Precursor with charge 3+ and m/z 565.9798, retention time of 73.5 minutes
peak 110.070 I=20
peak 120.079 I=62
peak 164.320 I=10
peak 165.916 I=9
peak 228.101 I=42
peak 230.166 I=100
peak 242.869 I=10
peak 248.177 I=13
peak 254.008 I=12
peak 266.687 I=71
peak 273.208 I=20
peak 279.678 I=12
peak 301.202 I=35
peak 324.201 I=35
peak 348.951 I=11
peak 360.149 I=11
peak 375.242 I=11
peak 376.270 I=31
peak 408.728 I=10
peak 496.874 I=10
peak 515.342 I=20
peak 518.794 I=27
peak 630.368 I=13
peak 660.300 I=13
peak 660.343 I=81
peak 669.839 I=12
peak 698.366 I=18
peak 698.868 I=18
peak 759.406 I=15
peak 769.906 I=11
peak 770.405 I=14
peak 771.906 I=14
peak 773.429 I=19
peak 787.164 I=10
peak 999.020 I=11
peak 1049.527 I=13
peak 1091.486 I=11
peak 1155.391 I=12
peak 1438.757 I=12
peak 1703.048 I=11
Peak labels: 120.079 is imm(F); 230.166 is tag ion; 266.687 is y2^2+; 273.208 is a1; 301.202 is b1; 324.201 is y3^2+; 360.149 is internal-PFD; 376.270 is y1; 515.342 is y2-NH3; 518.794 is y6^2+; 630.368 is y3-NH3; 660.343 is b4; 698.366 is y9^2+; 698.868 is y9^2+ M+1; 759.406 is y4-NH3; 773.429 is b5; 1049.527 is b7
Peptide call: (+229.16)-APFDLFEN(+0.98)RK(+229.16) (prob. 99%)
Modified residues: a TMT 6/10/11-plex tag on the N-terminus, deamidation on N8 and a TMT 6/10/11-plex tag on K10
Molecular formula: C73[13C]8H124N16[15N]2O21
Calculated mass: 1694.9398 Da
Mass error: -13.1 ppm
Matched intensity: 66%
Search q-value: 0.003
Neutral mass: 1694.918 Da
Residues the ladder does not order: P2-D4, F6-E7

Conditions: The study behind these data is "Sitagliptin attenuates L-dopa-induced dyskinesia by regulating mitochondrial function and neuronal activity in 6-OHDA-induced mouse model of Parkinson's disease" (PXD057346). Source species: Mus musculus. Recorded for this sample: run type: fraction series; material: striatum; mixed conditions: vehicle + L-dopa and sitagliptin + L-dopa; fraction: fraction 05. Digestion enzyme: trypsin. The peptide ions were fragmented by HCD; the mass spectrometer was Orbitrap Exploris 240.